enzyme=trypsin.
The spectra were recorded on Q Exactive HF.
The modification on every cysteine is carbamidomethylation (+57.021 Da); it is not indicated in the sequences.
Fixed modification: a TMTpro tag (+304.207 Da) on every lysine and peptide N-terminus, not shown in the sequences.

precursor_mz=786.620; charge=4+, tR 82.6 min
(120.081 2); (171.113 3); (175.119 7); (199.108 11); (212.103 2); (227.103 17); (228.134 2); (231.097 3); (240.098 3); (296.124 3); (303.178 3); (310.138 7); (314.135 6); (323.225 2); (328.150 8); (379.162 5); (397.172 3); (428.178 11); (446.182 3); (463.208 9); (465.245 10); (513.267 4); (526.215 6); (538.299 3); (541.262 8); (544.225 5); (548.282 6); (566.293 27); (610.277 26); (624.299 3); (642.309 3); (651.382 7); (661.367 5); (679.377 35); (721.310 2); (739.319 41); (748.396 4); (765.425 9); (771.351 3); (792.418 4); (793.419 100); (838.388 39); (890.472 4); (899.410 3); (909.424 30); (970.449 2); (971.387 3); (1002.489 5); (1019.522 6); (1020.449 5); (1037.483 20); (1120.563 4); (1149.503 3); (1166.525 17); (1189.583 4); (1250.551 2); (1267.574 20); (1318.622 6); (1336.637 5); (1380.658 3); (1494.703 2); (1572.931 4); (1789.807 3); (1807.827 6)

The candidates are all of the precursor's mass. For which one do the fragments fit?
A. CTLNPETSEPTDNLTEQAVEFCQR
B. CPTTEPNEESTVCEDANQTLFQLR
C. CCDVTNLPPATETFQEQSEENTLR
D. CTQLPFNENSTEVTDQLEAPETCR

Answer A: CTLNPETSEPTDNLTEQAVEFCQR. In terms of matched b and y ions, the counts are 21 for A, 3 for B, 3 for C and 3 for D.

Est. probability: 0.99
Marked peaks: 175.119 is y1 | 303.178 is y2 | 463.208 is y3 | 610.277 is y4 | 739.319 is y5 | 838.388 is y6 | 909.424 is y7 | 1037.483 is y8 | 1166.525 is y9 | 1267.574 is y10 | 1380.658 is y11 | 1494.703 is y12 | 1807.827 is y15 | 465.245 is b1 | 566.293 is b2 | 679.377 is b3 | 793.419 is b4 | 890.472 is b5 | 1019.522 is b6 | 1120.563 is b7 | 1336.637 is b9 | 446.182 is y3-17 | 721.310 is y5-18 | 1020.449 is y8-17 | 1149.503 is y9-17 | 1250.551 is y10-17 | 1789.807 is y15-18 | 548.282 is b2-18 | 661.367 is b3-18 | 1002.489 is b6-17 | 1189.583 is b8-18 | 1318.622 is b9-18 | 538.299 is a2 | 651.382 is a3 | 765.425 is a4 | 171.113 is int. AV | 199.108 is int. PT | 212.103 is int. NP | 227.103 is int. PE | 228.134 is int. LN | 231.097 is int. ET | 296.124 is int. SEP-18 | 310.138 is int. PET-18 | 314.135 is int. SEP | 328.150 is int. PET | 428.178 is int. PTDN | 541.262 is int. PTDNL | 544.225 is int. PETSE | 642.309 is int. PTDNLT | 120.081 is immonium F